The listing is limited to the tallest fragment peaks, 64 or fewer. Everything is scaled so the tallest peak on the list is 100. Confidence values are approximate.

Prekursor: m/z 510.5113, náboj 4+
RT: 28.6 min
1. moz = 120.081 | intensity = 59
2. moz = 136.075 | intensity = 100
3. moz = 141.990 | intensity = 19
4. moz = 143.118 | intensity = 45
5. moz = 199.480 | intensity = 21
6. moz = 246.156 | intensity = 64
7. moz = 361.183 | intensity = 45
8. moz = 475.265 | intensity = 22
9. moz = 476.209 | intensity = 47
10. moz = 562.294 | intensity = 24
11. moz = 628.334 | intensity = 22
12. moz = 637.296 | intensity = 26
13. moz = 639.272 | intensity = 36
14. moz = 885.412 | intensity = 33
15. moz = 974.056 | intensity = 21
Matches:
- ELLHYGVDKVFVYDDAR	0.90
Chemical formula: C94H139N23O28; Theoretical neutral mass: 2038.0160 Da; Protein: Electron transfer flavoprotein subunit alpha (CPZ25_002240, A0A4P9C4F4); Protein positions: 122-138; Observed mass: 2038.016 Da
Peak assignments: immonium F at 120.08, immonium Y at 136.08, y2 at 246.16, y3 at 361.18, b4-H2O at 475.27, y4 at 476.21, y5 at 639.27, y7 at 885.41

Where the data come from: Sample organism: Eubacterium maltosivorans. Conditions of this sample: material: cells; medium: basal medium with 2.5 g/L peptone and 2.5 g/L yeast extract; treatment: carnitine; dose: 20 mM; time: late exponential phase. The digesting enzyme was trypsin. Spectra were recorded on Orbitrap Exploris 480 using HCD fragmentation.